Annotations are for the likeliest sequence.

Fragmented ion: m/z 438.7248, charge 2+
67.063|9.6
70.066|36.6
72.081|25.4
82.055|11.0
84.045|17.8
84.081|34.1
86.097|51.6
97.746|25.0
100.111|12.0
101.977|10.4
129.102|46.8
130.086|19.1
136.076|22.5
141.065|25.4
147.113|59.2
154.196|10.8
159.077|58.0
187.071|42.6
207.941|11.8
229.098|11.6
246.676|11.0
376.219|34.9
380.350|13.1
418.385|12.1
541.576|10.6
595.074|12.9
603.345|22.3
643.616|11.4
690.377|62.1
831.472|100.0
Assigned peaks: 84.045 is Imm-E-H2O, 84.081 is Imm-K-NH3, 86.097 is Imm-L/I, 129.102 is y1-H2O, 130.086 is y1-NH3, 147.113 is y1, 159.077 is a2, 187.071 is b2, 376.219 is y4, 603.345 is y7, 690.377 is y8
Putative peptide: GESGGISAAK
How sure: 0.90
Other contenders: none
Modified residues: none
Calculated mass: 875.4349 Da
Bonds covered: 4 of 9
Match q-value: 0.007
Stretches of unproven order: G1-E2, G4-I6, S7-A9

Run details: The specimen is from Flavobacterium johnsoniae. Recorded for this sample: strain: CJ1827 (streptomycin-resistant derivative of ATCC 17061); material: cell lysate; medium: Casitone Yeast Extract (CYE); extract: anti-GFP co-immunoprecipitation after DSSO cross-linking. Protease used: trypsin. MS instrument: Q Exactive Plus. These are deconvoluted peaks, so an ion of higher charge, the precursor included, can appear at its 1+ m/z.